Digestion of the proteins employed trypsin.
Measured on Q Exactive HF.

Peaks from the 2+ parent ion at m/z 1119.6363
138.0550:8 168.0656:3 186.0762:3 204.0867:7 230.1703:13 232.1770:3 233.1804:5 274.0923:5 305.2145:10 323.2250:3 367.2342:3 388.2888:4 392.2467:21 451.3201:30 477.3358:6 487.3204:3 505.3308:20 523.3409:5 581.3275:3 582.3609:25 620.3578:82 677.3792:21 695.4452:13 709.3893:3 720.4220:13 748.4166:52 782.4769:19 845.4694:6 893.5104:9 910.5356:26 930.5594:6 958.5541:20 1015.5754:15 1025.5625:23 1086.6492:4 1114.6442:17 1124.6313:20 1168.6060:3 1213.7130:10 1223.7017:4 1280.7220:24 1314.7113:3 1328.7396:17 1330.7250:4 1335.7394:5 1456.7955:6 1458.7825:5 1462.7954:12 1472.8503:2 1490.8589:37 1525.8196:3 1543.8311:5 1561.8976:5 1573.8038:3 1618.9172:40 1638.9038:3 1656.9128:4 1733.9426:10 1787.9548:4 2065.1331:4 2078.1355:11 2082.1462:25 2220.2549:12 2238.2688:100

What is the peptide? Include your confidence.
[TMTpro]-SLDGAPIGVVDQSLMK[TMTpro]
Chance of being right: 0.99

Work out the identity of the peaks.
2238.2688 (p) | 620.3578 (b3) | 748.4166 (b5) | 1618.9172 (y13) | 1490.8589 (y11) | 451.3201 (y1) | 910.5356 (y5) | 582.3609 (y2) | 1280.7220 (y9) | 1025.5625 (y6) | 677.3792 (b4) | 392.2467 (b1) | 505.3308 (b2) | 958.5541 (b7) | 1124.6313 (y7) | 782.4769 (y4) | 1114.6442 (b9) | 1328.7396 (b11) | 1015.5754 (b8) | 695.4452 (y3) | 720.4220 (a5) | 1733.9426 (y14) | 1213.7130 (b10) | 305.2145 (whole tag) | 893.5104 (y5-NH3) | 477.3358 (a2) | 845.4694 (b6) | 930.5594 (a7) | 1456.7955 (b12) | 1543.8311 (b13) | 1561.8976 (y12) | 1787.9548 (b15) | 1223.7017 (y8) | 1656.9128 (b14) | 1086.6492 (a9) | 487.3204 (b2-H2O) | 1638.9038 (b14-H2O) | 581.3275 (internal PIGVVD) | 367.2342 (internal PIGV) | 1525.8196 (b13-H2O) | 1472.8503 (y11-H2O)

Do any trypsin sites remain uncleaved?
No missed sites.

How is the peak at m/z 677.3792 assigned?
m/z 677.3792 is identified as b4, representing the first 4 residues (SLDG), charge 1+.

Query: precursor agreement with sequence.
Calculated m/z 1119.6366 implies an error of -0.3 ppm.

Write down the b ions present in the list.
b1, b2, b3, b4, b5, b6, b7, b8, b9, b10, b11, b12, b13, b14 and b15.